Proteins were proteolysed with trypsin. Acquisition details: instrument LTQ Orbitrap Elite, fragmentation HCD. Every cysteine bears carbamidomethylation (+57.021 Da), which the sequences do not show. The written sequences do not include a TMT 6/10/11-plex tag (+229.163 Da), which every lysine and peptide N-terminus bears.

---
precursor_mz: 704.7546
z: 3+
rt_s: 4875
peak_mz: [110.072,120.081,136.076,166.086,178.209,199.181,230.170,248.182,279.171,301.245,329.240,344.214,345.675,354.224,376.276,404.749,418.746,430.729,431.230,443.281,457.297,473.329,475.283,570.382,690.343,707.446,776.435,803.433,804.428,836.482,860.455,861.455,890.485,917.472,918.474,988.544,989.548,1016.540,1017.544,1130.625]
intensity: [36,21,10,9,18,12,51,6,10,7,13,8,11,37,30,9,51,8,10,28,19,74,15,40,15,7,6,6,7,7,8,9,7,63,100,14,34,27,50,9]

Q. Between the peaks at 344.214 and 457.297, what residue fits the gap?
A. The spacing of 113.083 matches leucine or isoleucine (L/I), whose residue mass is 113.084.

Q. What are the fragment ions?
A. [(376.276, "y1 +K"), (473.329, "y2 +P"), (344.214, "b1 +N"), (457.297, "b2 +I"), (570.382, "b3 +I"), (707.446, "b4 +H"), (354.224, "b4^2"), (836.482, "b5 +E"), (418.746, "b5^2"), (475.283, "b6^2 +L"), (110.072, "imm. H"), (120.081, "imm. F"), (230.170, "intact tag")]

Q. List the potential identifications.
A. NIIHELFLTTLDPK (confidence 0.99)

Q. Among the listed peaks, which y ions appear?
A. y1 and y2.

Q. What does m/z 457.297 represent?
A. m/z 457.297 is identified as b2, representing the first 2 residues (NI), charge 1+.

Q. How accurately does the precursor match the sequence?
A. Using the theoretical m/z of 704.7538, one obtains an error of +1.1 ppm.